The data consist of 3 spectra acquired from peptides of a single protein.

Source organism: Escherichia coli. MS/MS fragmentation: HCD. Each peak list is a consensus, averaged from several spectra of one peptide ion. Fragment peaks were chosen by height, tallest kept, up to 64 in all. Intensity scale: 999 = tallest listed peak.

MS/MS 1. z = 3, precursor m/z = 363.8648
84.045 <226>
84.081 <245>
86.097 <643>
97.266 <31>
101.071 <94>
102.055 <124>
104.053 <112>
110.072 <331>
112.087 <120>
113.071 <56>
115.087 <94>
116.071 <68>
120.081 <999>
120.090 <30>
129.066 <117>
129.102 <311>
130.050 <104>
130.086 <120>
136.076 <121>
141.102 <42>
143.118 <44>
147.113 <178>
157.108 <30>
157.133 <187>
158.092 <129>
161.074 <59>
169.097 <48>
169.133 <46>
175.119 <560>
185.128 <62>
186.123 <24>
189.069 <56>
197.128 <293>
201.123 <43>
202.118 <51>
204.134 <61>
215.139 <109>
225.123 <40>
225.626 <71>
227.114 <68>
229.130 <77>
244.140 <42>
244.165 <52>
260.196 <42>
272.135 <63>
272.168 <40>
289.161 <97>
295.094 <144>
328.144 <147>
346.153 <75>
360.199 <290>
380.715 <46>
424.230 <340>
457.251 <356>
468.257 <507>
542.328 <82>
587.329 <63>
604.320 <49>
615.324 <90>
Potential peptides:
1) EISRFPANR (99%)
What each peak is: 84.045 (imm E-H2O) | 86.097 (imm L/I) | 102.055 (a1) | 112.087 (imm R-NH3) | 120.081 (imm F) | 141.102 (PA-CO internal) | 157.108 (y1-H2O) | 158.092 (y1-NH3) | 169.097 (PA internal) | 175.119 (y1) | 201.123 (IS internal) | 215.139 (a2) | 225.123 (b2-H2O) | 229.130 (y4++) | 244.140 (SR internal) | 272.135 (y2-NH3) | 289.161 (y2) | 360.199 (y3) | 380.715 (y6++) | 424.230 (y7++) | 457.251 (y4) | 468.257 (b4-H2O) | 604.320 (y5) | 615.324 (b5-H2O)

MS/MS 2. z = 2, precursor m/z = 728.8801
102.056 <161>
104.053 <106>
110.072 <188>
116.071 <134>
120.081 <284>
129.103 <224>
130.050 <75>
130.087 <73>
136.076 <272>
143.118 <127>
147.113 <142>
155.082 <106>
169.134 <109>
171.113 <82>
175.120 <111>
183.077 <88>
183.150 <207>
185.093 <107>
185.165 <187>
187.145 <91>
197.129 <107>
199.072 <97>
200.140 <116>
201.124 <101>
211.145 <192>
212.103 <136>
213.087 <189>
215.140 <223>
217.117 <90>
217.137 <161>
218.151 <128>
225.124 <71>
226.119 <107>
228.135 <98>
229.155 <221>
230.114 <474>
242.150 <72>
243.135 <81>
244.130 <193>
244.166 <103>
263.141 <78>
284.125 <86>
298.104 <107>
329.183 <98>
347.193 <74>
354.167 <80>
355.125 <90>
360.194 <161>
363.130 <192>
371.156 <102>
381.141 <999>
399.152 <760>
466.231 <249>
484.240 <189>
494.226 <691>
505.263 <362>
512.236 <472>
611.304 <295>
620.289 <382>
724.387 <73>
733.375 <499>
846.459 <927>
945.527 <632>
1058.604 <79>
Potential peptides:
1) E(-18.01)GETLVLLDGTEAK (99%)
What each peak is: 102.056 (imm E) | 129.103 (y1-H2O) | 130.087 (y1-NH3) | 147.113 (y1) | 187.145 (TL-CO internal) | 197.129 (TL-H2O internal) | 200.140 (y2-H2O) | 201.124 (y2-NH3) | 215.140 (TL internal) | 218.151 (y2) | 298.104 (b3) | 329.183 (y3-H2O) | 347.193 (y3) | 371.156 (a4) | 381.141 (b4-H2O) | 399.152 (b4) | 484.240 (a5) | 494.226 (b5-H2O) | 505.263 (y5) | 512.236 (b5) | 611.304 (b6) | 620.289 (y6) | 724.387 (b7) | 733.375 (y7) | 846.459 (y8) | 945.527 (y9) | 1058.604 (y10)

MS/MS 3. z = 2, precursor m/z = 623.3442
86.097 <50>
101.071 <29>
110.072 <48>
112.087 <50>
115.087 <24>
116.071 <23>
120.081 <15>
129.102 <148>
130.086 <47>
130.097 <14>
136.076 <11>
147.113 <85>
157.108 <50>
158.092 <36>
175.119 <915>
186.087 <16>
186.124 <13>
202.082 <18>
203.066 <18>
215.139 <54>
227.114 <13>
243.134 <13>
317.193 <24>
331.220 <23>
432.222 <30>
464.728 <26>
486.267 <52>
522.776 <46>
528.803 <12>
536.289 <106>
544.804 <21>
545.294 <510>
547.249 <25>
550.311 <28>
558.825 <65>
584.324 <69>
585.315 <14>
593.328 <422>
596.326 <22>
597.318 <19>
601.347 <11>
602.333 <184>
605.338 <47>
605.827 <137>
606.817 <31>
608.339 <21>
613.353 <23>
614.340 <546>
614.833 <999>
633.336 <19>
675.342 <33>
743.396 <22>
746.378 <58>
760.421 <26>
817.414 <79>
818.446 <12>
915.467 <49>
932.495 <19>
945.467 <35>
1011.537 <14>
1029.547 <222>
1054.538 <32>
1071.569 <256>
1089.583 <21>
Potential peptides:
1) EISRFPANRR (99%)
What each peak is: 86.097 (imm L/I) | 112.087 (imm R-NH3) | 120.081 (imm F) | 157.108 (y1-H2O) | 158.092 (y1-NH3) | 175.119 (y1) | 186.087 (AN internal) | 215.139 (a2) | 243.134 (b2) | 331.220 (y2) | 486.267 (b4) | 536.289 (b9++) | 550.311 (y9-NH3++) | 558.825 (y9++) | 596.326 (y5-NH3) | 605.338 (a5) | 613.353 (y5) | 614.340 (p-H2O++) | 614.833 (p-NH3++) | 633.336 (b5) | 743.396 (y6-NH3) | 760.421 (y6) | 915.467 (b8) | 1054.538 (b9-NH3) | 1071.569 (b9)

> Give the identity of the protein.
Phenylalanine--tRNA ligase beta subunit (pheT, P07395).

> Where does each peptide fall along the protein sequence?
EGETLVLLDGTEAK (283-296), EISRFPANR (699-707), EISRFPANRR (699-708).

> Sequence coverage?
Coverage 3% (24/795 residues).